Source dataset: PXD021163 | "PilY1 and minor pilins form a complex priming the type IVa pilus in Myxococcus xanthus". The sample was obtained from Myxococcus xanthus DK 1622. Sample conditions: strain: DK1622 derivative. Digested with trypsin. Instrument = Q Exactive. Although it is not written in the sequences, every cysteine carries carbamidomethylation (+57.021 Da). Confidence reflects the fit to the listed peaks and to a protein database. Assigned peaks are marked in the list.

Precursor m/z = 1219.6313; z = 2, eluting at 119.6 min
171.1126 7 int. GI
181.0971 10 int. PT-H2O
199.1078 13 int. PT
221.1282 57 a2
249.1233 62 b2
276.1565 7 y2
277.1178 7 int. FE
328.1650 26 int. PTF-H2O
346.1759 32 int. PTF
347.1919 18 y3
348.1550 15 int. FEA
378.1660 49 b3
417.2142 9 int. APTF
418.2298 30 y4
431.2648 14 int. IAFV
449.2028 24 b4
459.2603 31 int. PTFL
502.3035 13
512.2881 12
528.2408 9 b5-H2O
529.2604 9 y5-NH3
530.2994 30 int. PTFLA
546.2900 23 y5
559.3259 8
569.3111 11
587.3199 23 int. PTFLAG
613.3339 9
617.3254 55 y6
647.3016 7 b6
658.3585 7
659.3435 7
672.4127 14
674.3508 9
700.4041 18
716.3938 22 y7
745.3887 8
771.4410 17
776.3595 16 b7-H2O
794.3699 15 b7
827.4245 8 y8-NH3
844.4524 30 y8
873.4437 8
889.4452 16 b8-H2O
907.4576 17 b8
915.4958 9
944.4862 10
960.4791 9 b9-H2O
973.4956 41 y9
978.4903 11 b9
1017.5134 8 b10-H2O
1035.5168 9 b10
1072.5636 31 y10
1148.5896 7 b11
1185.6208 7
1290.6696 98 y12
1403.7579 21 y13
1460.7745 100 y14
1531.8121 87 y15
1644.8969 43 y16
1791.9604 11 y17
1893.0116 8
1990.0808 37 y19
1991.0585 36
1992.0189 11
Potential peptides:
1. TFEAPTFLAGIAFVEQVAQAAEK 0.99
PTMs: none | Mass error: -2.0 ppm | Source protein: Putative pterin-4-alpha-carbinolamine dehydratase (MXAN_6773, Q1CXI3)